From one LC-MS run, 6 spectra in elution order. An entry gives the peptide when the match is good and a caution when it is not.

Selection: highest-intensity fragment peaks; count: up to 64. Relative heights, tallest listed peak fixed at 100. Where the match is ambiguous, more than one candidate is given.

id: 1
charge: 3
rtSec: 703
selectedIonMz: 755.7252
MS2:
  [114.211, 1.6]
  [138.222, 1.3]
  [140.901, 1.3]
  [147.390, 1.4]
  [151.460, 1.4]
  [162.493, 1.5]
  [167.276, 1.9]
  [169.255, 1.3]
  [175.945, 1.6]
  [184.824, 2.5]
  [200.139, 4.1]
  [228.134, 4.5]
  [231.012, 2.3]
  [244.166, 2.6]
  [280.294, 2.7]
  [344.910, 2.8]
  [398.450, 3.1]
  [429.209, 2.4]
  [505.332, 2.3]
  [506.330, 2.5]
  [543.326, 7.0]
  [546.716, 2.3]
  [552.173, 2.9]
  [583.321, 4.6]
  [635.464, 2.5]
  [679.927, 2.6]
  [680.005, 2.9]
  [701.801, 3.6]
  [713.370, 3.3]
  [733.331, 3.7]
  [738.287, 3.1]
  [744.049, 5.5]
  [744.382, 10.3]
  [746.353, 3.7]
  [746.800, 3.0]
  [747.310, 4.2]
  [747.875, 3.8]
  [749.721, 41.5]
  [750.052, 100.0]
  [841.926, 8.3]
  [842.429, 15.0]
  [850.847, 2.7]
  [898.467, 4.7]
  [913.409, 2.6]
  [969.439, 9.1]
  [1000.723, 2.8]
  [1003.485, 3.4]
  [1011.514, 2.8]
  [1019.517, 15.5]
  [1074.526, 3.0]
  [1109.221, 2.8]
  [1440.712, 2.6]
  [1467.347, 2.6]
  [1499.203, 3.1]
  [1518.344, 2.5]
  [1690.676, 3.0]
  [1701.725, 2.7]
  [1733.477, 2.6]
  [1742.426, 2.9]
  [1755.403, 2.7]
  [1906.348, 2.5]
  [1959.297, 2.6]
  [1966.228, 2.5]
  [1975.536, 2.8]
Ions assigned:
* 244.17 = y2
* 841.93 = y16++
* 898.47 = y17++
* 1019.52 = y19++
* 228.13 = b2
* 583.32 = b5
* 1011.51 = b19++
* 200.14 = a2
* 749.72 = precursor-H2O+++
* 750.05 = precursor-NH3+++
* 842.43 = y16++ iso1
Leading candidate: QVNQISGAHNTSDKQTPSKPK, 0.60

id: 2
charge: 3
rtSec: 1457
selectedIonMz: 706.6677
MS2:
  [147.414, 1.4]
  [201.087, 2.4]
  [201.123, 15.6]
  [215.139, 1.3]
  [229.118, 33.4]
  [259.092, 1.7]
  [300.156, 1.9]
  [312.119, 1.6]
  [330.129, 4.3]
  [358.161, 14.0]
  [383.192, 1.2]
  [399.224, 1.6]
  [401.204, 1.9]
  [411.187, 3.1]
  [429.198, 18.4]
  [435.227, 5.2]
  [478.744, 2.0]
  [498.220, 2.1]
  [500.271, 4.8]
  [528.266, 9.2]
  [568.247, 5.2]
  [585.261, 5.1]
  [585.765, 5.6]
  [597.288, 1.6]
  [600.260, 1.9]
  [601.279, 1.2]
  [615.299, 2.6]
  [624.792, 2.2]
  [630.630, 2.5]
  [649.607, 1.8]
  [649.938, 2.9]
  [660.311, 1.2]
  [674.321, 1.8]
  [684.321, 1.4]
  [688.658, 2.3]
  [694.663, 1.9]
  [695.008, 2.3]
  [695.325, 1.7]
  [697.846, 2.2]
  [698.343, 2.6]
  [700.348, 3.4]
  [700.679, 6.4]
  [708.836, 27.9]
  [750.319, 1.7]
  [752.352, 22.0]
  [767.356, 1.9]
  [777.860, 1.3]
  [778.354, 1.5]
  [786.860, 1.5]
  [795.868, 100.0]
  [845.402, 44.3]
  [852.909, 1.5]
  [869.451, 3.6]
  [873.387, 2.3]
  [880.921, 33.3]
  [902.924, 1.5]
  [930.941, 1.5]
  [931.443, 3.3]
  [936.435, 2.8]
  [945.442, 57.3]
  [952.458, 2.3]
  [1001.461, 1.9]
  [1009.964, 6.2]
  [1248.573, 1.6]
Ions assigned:
* 750.32 = y7
* 568.25 = y11++
* 1248.57 = y12
* 624.79 = y12++
* 660.31 = y13++
* 708.84 = y14++
* 752.35 = y15++
* 795.87 = y16++
* 845.40 = y17++
* 880.92 = y18++
* 945.44 = y19++
* 630.63 = y19+++
* 1009.96 = y20++
* 229.12 = b2
* 358.16 = b3
* 429.20 = b4
* 528.27 = b5
* 615.30 = b6
* 786.86 = y16-H2O++
* 936.44 = y19-H2O++
* 411.19 = b4-H2O
* 597.29 = b6-H2O
* 684.32 = b7-H2O
* 201.12 = a2
* 401.20 = a4
* 500.27 = a5
* 201.09 = int(EA)
* 259.09 = int(EE)
* 300.16 = int(EAV)
* 312.12 = int(EEA-H2O)
* 330.13 = int(EEA)
Leading candidate: VEEAVSSPALGGRDSPC[Carbamidomethyl]SGSR, 0.99
Theoretical neutral mass: 2116.9807 Da | Error: +0.2 ppm | Intensity explained: 84%

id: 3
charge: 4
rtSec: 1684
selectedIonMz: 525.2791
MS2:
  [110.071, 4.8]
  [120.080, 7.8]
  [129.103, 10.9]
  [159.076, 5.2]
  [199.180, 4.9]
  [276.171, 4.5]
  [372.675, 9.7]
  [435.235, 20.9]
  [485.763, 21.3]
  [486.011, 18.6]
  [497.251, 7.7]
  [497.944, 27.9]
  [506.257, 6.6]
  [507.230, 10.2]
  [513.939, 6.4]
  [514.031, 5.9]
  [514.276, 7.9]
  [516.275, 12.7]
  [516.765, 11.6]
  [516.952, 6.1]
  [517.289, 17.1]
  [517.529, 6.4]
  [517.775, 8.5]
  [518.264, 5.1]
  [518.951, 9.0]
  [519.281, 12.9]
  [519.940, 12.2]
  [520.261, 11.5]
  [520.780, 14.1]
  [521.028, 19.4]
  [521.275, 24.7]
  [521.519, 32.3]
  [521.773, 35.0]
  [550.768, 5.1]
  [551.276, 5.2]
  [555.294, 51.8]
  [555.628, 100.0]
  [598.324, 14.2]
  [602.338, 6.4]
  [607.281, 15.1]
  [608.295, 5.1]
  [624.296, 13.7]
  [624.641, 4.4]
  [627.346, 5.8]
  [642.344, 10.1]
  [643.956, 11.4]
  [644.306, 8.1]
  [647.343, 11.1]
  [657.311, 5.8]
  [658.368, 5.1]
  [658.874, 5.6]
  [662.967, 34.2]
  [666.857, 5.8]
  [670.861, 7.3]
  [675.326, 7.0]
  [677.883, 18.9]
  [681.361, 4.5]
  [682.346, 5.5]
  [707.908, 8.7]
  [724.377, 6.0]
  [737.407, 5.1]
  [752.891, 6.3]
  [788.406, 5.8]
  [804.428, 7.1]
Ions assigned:
* 435.24 = y3
* 607.28 = y5
* 372.68 = y6++
* 555.63 = y17+++
* 598.32 = y18+++
* 647.34 = y19+++
* 485.76 = y19++++
* 159.08 = b2
* 677.88 = b15++
* 497.94 = b16+++
* 516.95 = b17+++
* 555.29 = b18+++
* 737.41 = b16-H2O++
* 520.78 = precursor-H2O++++
* 276.17 = int(FK)
* 110.07 = imm H
* 120.08 = imm F
* 486.01 = y19++++ iso1
* 521.03 = precursor-H2O++++ iso1
* 521.28 = precursor-H2O++++ iso2
Leading candidate: SAFKPAGLARAAAAAHGDPYR, 0.90
Theoretical neutral mass: 2097.0868 Da | Error: +0.2 ppm | Intensity explained: 49%

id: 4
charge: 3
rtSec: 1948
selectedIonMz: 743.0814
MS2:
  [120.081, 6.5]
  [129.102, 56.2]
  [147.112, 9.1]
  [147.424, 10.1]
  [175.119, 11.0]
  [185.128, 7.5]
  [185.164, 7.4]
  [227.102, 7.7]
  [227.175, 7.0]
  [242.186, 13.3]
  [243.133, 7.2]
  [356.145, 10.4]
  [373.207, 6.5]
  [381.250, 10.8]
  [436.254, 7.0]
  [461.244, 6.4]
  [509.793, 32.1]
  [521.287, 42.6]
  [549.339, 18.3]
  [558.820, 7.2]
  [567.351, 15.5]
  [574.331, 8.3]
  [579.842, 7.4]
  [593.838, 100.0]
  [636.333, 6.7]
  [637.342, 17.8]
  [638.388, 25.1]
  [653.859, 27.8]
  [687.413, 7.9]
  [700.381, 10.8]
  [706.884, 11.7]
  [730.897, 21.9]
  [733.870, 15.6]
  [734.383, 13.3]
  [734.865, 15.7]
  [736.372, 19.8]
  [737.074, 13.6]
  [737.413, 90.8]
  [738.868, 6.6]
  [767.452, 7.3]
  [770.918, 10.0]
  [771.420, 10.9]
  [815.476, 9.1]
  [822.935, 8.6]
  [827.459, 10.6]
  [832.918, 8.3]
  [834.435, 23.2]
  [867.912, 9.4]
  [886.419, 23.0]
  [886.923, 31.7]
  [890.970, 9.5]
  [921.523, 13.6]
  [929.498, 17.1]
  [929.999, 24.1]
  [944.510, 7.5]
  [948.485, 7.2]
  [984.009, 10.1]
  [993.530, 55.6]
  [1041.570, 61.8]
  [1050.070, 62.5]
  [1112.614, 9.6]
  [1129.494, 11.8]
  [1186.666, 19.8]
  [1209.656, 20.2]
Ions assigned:
* 175.12 = y1
* 461.24 = y4
* 574.33 = y5
* 687.41 = y6
* 815.48 = y7
* 944.51 = y8
* 1041.57 = y9
* 521.29 = y9++
* 1112.61 = y10
* 1209.66 = y11
* 653.86 = y12++
* 730.90 = y14++
* 822.94 = y16++
* 929.50 = y18++
* 993.53 = y19++
* 1050.07 = y20++
* 700.38 = y20+++
* 242.19 = b2
* 767.45 = b7
* 921.52 = b9
* 509.79 = b10++
* 1186.67 = b12
* 593.84 = b12++
* 706.88 = b14++
* 770.92 = b15++
* 827.46 = b16++
* 737.07 = precursor-H2O+++
* 737.41 = precursor-NH3+++
* 227.10 = int(PE)
* 227.18 = int(LL)
* 636.33 = int(PAPEQL)
* 771.42 = b15++ iso1
* 930.00 = y18++ iso1
Leading candidate: KLQGRPSPGPPAPEQLLSQAR, 0.99
Theoretical neutral mass: 2226.2233 Da | Error: -0.4 ppm | Intensity explained: 64%

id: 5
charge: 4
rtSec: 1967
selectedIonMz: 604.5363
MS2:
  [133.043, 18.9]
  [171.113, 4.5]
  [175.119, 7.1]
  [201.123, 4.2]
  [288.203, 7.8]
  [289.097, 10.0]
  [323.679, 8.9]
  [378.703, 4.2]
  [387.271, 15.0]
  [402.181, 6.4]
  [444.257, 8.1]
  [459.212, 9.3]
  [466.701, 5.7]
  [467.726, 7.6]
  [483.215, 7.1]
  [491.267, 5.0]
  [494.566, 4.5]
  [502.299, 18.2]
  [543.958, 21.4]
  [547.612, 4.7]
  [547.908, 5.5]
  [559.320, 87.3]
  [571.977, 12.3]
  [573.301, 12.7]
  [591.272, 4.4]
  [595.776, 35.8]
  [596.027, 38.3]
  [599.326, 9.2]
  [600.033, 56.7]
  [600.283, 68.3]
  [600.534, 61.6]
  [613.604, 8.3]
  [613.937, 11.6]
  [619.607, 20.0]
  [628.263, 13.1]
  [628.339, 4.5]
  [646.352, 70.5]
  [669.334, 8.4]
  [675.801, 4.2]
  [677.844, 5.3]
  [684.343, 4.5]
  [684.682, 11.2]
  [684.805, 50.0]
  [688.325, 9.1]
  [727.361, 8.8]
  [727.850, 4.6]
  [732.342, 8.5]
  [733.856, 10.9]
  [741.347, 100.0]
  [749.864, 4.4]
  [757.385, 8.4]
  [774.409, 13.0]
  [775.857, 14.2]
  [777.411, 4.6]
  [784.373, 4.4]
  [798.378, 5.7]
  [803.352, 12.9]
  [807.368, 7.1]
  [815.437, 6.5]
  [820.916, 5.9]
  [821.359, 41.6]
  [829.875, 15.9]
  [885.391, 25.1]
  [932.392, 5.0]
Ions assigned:
* 175.12 = y1
* 288.20 = y2
* 387.27 = y3
* 502.30 = y4
* 559.32 = y5
* 646.35 = y6
* 323.68 = y6++
* 774.41 = y7
* 467.73 = y8++
* 677.84 = y12++
* 444.26 = b4
* 573.30 = b5
* 688.33 = b6
* 803.35 = b7
* 402.18 = b7++
* 932.39 = b8
* 466.70 = b8++
* 628.26 = b11++
* 684.81 = b12++
* 741.35 = b13++
* 494.57 = b13+++
* 821.36 = b14++
* 547.91 = b14+++
* 885.39 = b15++
* 619.61 = b16+++
* 628.34 = y6-H2O
* 757.39 = y7-NH3
* 378.70 = y7-H2O++
* 459.21 = y8-NH3++
* 669.33 = y12-NH3++
* 733.86 = y13-NH3++
* 798.38 = y14-NH3++
* 675.80 = b12-H2O++
* 732.34 = b13-H2O++
* 600.03 = precursor-H2O++++
* 600.28 = precursor-NH3++++
* 201.12 = int(SI)
* 289.10 = int(C[Carbamidomethyl]Q)
* 133.04 = imm C(cam)
* 600.53 = precursor-NH3++++ iso1
Leading candidate: SRSIEDDEEGHLIC[Carbamidomethyl]QSGDVLR, 0.99
Theoretical neutral mass: 2414.1132 Da | Error: +1.2 ppm | Intensity explained: 77%

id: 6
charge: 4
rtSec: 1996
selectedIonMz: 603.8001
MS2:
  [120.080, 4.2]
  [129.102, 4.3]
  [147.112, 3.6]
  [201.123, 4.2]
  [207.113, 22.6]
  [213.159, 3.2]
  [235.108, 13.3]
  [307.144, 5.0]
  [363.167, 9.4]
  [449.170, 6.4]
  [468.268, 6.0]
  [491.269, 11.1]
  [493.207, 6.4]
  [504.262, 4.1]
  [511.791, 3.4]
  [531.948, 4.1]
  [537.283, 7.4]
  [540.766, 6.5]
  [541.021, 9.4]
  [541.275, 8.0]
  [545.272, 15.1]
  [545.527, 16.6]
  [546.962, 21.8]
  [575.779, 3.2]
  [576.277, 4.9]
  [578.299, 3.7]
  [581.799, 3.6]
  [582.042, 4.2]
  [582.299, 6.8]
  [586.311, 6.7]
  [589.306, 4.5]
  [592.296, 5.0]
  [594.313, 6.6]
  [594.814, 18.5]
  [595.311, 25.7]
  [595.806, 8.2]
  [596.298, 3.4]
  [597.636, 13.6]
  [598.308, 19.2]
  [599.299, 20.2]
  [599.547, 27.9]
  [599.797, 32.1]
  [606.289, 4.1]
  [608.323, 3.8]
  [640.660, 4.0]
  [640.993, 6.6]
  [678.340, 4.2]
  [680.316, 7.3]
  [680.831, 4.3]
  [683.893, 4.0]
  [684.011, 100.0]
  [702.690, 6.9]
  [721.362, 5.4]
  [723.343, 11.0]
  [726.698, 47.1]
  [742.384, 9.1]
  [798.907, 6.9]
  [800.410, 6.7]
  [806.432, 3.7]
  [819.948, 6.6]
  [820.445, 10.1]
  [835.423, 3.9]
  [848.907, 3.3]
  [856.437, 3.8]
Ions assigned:
* 147.11 = y1
* 307.14 = y2
* 493.21 = y4
* 606.29 = y5
* 680.32 = y12++
* 684.01 = y18+++
* 726.70 = y19+++
* 545.27 = y19++++
* 582.04 = y20++++
* 235.11 = b2
* 363.17 = b3
* 599.30 = b11++
* 721.36 = b13++
* 835.42 = b15++
* 640.66 = b17+++
* 702.69 = b19+++
* 129.10 = y1-H2O
* 598.31 = b5-H2O
* 207.11 = a2
* 599.55 = precursor-NH3++++
* 120.08 = imm F
* 545.53 = y19++++ iso1
* 582.30 = y20++++ iso1
* 599.80 = precursor-NH3++++ iso1
* 640.99 = b17+++ iso1
Leading candidate: SFQPRPPDKGSFPLDHLGEC[Carbamidomethyl]K, 0.99
Theoretical neutral mass: 2411.1692 Da | Error: +0.9 ppm | Intensity explained: 59%

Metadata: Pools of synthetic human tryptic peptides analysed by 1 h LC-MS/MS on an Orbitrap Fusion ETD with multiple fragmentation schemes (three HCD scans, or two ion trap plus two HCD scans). Sample details: run type: standard. Fragmentation technique: HCD. No biological sample was used; the peptides were synthesised.